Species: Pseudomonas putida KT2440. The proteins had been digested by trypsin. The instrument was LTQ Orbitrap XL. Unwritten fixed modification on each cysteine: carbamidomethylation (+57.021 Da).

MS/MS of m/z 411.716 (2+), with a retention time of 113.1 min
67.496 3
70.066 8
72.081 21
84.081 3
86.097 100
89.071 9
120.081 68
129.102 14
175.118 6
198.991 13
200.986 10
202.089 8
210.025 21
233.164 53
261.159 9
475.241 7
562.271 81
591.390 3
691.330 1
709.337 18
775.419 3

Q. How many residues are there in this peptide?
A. Number of residues: 7.

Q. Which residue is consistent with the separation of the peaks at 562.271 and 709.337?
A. The gap is 147.066, which matches phenylalanine (F), residue mass 147.068.

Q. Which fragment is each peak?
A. 86.10 is L/I immonium | 120.08 is F immonium | 175.12 is y1 | 233.16 is a2 | 261.16 is b2 | 475.24 is y4 | 562.27 is y5 | 691.33 is y6-H2O | 709.34 is y6

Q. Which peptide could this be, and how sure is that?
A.
1. LFSGGWR	98%

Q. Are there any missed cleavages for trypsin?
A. No missed sites.

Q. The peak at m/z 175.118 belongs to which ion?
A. The ion observed at m/z 175.118 is y1. It represents the last residue (R), charge 1+.